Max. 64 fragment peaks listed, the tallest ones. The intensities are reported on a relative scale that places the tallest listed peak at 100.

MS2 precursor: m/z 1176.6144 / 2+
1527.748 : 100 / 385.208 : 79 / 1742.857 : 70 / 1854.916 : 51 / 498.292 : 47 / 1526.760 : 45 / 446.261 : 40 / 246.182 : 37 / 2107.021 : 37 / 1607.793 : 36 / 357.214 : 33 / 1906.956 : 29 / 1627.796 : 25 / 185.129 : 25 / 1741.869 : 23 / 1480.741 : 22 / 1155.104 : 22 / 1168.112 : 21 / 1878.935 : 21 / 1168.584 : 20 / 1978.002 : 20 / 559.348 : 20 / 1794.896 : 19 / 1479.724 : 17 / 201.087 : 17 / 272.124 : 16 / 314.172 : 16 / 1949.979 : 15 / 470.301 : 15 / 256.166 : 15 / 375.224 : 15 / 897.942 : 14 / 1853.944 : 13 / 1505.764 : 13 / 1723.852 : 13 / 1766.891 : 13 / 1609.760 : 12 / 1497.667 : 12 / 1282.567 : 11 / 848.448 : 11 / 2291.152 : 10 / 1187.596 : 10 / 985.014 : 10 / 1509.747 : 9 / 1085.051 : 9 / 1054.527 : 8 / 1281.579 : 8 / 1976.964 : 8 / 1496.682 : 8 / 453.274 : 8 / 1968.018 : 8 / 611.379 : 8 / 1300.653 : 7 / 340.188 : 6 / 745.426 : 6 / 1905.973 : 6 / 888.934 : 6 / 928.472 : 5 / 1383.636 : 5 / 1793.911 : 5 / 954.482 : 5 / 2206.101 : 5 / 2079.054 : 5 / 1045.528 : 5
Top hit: IAAEILNTPELYEQWLAEVK and a sodium ion in place of a proton (+21.982 Da), position not fixed by the fragments
Confidence in the match: 90%
Protein: Aspartate aminotransferase (SMACR_08142, A0A8S8ZH96)
Position in protein: 327-346
Ion assignments: 185.13 [b(2)], 201.09 [internal AE], 246.18 [y(2)], 256.17 [b(3)], 272.12 [internal AAE], 314.17 [internal AEI], 340.19 [internal PEL], 357.21 [y(3)-H2O], 375.22 [y(3)], 385.21 [b(4)], 446.26 [y(4)], 470.30 [a(5)], 498.29 [b(5)], 559.35 [y(5)], 611.38 [b(6)], 745.43 [y(6)], 1300.65 [y(10)], 1479.72 [b(13)], 1526.76 [y(12)], 1607.79 [b(14)], 1627.80 [y(13)], 1723.85 [y(14)-H2O], 1854.92 [y(15)], 1906.96 [b(16)], 1949.98 [y(16)-H2O], 1968.02 [y(16)], 1978.00 [b(17)], 2079.05 [y(17)-H2O], 2107.02 [b(18)], 2206.10 [b(19)]

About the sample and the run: Sampled organism(s): Sordaria macrospora. Experimental condition: strain: R19027 (wild type); genotype: wild type; genome: PRJNA391581; material: mycelium; time: 7 days; medium: BMM liquid medium; method: trypsin digestion, pH 8. For digestion, trypsin was used.